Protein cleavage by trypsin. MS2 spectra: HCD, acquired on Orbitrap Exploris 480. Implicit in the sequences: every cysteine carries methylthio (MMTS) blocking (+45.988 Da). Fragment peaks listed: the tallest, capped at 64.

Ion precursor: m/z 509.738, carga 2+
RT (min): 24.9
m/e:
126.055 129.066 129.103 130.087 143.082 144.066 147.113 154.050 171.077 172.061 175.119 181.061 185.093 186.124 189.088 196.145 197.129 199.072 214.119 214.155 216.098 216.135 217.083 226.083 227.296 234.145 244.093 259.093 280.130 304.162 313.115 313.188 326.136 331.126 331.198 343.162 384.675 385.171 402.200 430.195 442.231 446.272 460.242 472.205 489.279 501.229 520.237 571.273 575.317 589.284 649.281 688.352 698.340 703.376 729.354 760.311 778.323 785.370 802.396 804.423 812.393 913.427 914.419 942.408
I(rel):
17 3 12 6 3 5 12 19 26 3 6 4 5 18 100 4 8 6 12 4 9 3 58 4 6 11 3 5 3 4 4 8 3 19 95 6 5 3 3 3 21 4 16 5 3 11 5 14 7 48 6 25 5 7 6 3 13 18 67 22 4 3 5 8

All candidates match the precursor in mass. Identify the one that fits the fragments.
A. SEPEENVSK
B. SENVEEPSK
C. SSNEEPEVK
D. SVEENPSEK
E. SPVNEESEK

B - SENVEEPSK.

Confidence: 99%
Peak identities: 129.103: y1-H2O, 130.087: y1-NH3, 147.113: y1, 185.093: internal PS, 186.124: internal NV-CO, 189.088: a2, 199.072: b2-H2O, 214.119: internal NV, 216.098: internal EN-CO, 216.135: y2-H2O, 217.083: b2, 226.083: internal EN-H2O, 234.145: y2, 244.093: internal EN, 259.093: internal EE, 313.115: b3-H2O, 313.188: y3-H2O, 331.126: b3, 331.198: y3, 343.162: internal ENV, 402.200: a4, 430.195: b4, 442.231: y4-H2O, 460.242: y4, 472.205: internal ENVE, 501.229: prec-NH3^2, 571.273: y5-H2O, 589.284: y5, 688.352: y6, 785.370: y7-NH3, 802.396: y7, 913.427: y8-H2O, 914.419: y8-NH3